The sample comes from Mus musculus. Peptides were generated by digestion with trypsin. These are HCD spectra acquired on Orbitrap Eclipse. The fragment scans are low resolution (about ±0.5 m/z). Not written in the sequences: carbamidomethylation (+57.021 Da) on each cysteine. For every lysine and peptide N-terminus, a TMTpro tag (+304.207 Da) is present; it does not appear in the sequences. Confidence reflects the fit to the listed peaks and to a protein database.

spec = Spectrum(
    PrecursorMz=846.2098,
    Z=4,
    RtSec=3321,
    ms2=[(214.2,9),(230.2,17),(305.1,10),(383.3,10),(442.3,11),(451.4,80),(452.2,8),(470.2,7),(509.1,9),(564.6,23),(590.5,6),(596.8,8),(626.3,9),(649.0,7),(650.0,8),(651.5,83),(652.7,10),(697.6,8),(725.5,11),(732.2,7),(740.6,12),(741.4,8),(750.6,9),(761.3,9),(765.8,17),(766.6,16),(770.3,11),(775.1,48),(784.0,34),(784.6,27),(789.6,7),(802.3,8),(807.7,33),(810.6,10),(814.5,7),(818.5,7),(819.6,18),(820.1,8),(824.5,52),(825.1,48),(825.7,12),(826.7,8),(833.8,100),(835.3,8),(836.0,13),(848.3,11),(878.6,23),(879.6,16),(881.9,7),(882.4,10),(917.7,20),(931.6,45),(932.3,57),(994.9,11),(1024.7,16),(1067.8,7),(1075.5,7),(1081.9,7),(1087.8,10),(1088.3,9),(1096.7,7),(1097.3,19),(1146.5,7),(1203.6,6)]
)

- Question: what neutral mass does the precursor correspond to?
  3380.810 Da, found by subtracting 1.00728 from the m/z and multiplying the difference by 4.

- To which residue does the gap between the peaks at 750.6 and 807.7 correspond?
  Difference 57.1, in line with glycine (G) (residue mass 57.0).

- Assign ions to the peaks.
  451.4: y1, 564.6: y2, 651.5: y3, 750.6: y4, 807.7: y5, 878.6: y6, 810.6: y13 2+, 1081.9: y19 2+, 442.3: b1, 784.6: b4, 740.6: b11 2+, 784.0: b12 2+, 833.8: b13 2+, 882.4: b14 2+, 931.6: b15 2+, 1024.7: b16 2+, 1096.7: b18 2+, 1146.5: b19 2+, 789.6: y5-H2O, 766.6: b4-H2O, 824.5: b13-H2O 2+, 1087.8: b18-H2O 2+, 761.3: y12 2+ or y20-H2O 3+, 452.2: y1 isotope, 652.7: y3 isotope

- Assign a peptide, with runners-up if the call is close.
  #1 HGWVLGEHGDSSVPVWSGVNVAGVSLK | firm

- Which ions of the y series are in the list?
  y1, y2, y3, y4, y5, y6, y13 and y19.

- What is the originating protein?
  L-lactate dehydrogenase A chain (Ldha, P06151), residues 186 to 212.

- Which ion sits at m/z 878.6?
  The peak at m/z 878.6 is assigned to y6, which represents the last 6 residues (AGVSLK), charge 1+.